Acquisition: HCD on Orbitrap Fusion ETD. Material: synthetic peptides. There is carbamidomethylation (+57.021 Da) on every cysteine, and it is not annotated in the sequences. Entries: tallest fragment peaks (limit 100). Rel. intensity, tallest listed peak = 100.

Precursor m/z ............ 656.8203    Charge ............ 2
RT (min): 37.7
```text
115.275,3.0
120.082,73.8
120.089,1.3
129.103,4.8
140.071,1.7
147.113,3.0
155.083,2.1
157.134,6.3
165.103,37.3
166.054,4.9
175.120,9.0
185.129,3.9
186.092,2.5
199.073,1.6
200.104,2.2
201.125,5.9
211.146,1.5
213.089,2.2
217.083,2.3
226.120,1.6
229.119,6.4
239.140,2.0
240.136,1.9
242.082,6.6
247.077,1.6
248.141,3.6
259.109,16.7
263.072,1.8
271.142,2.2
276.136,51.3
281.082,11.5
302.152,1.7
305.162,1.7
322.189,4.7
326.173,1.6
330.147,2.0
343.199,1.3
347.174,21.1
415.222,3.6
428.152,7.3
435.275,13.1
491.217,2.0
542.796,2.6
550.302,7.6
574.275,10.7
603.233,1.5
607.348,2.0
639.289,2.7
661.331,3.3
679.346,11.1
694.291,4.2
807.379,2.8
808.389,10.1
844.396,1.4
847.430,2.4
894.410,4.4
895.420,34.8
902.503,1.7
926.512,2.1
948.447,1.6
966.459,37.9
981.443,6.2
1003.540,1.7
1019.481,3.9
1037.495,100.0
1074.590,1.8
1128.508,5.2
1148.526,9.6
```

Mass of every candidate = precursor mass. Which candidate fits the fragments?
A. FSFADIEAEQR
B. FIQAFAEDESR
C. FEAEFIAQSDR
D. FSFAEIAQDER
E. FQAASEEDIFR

E = FQAASEEDIFR. In terms of matched b and y ions, the counts are 1 for A, 3 for B, 2 for C, 2 for D and 11 for E.

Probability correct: 90%
Labelled peaks:
| m/z | ion |
|---|---|
| 175.120 | y1 |
| 322.189 | y2 |
| 435.275 | y3 |
| 550.302 | y4 |
| 679.346 | y5 |
| 808.389 | y6 |
| 895.420 | y7 |
| 966.459 | y8 |
| 1037.495 | y9 |
| 276.136 | b2 |
| 347.174 | b3 |
| 305.162 | y2-NH3 |
| 661.331 | y5-H2O |
| 948.447 | y8-H2O |
| 1019.481 | y9-H2O |
| 1148.526 | y10-NH3 |
| 574.275 | y10-H2O(2+) |
| 259.109 | b2-NH3 |
| 330.147 | b3-NH3 |
| 248.141 | a2 |
| 199.073 | internal SE-H2O |
| 200.104 | internal QA |
| 201.125 | internal DI-CO |
| 217.083 | internal SE |
| 229.119 | internal DI |
| 271.142 | internal QAA |
| 120.082 | F immonium |